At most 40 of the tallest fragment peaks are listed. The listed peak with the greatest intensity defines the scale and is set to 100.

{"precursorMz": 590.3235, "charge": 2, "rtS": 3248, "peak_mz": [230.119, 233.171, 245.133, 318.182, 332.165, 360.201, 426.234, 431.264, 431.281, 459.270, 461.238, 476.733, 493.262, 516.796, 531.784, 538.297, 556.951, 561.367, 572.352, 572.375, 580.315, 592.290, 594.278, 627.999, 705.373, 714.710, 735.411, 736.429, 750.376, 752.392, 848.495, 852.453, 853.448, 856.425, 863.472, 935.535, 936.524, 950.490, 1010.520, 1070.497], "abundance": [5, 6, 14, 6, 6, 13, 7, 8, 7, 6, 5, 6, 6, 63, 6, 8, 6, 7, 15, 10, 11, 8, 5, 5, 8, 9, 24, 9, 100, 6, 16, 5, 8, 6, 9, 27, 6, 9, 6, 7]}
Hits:
1. FPSLYIVGQR (confidence 0.90)
Chemical formula: C56H86N14O14
Calculated monoisotopic mass: 1178.6448 Da
Error: -10.5 ppm
Share of listed intensity explained: 38%
Bonds covered: 7 of 9
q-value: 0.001
Organism: Bos taurus
Stretches of unproven order: G8-R10
Peaks accounted for: 360.20 (y3) | 459.27 (y4) | 572.35 (y5) | 735.41 (y6) | 848.50 (y7) | 935.54 (y8) | 516.80 (y9^2+) | 245.13 (b2) | 332.17 (b3) | 461.24 (PSLY internal)
Apparently also in the isolation window: AVFIPDIYSR [z=2] - 318.18 (b3) | 431.26 (b4) | 538.30 (y4) | 750.38 (y6) | 863.47 (y7)

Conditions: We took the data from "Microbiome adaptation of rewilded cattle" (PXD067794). The sample was obtained from Bos taurus. Experimental condition: material: feces; setting: rewilded free-ranging herd, forest and coastal foraging; extract: microbial cell protein, in-gel tryptic digest. The proteins had been digested by trypsin. MS instrument: timsTOF Pro.